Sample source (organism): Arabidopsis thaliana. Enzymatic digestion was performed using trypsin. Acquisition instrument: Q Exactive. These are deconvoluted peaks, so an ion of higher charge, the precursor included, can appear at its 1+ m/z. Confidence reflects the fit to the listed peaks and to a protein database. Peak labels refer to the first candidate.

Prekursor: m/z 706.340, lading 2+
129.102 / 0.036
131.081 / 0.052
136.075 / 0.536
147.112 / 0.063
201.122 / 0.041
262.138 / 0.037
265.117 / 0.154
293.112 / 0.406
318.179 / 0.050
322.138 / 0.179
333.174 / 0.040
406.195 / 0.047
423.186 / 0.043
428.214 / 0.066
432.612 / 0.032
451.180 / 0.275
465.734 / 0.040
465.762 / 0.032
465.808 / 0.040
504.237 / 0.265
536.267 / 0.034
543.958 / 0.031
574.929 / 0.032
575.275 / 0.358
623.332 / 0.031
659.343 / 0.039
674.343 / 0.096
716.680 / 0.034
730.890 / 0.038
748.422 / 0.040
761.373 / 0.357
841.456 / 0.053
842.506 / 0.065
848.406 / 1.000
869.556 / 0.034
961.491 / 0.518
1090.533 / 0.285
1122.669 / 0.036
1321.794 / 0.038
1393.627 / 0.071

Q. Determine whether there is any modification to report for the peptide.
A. No, none to report.

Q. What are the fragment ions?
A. y1 = 147.11, y2 = 262.14, y3 = 333.17, y5 = 504.24, y6 = 575.28, y7 = 674.34, y8 = 761.37, y9 = 848.41, y10 = 961.49, y11 = 1090.53, b3 = 322.14, b4 = 451.18, y1-H2O = 129.10, a2 = 131.08, a4 = 423.19, internal-LS = 201.12, internal-YE-CO = 265.12, internal-YE = 293.11, internal-YEL = 406.20, imm Y = 136.08

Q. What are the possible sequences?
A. SAYELSSVAGNADK (prob. 0.99)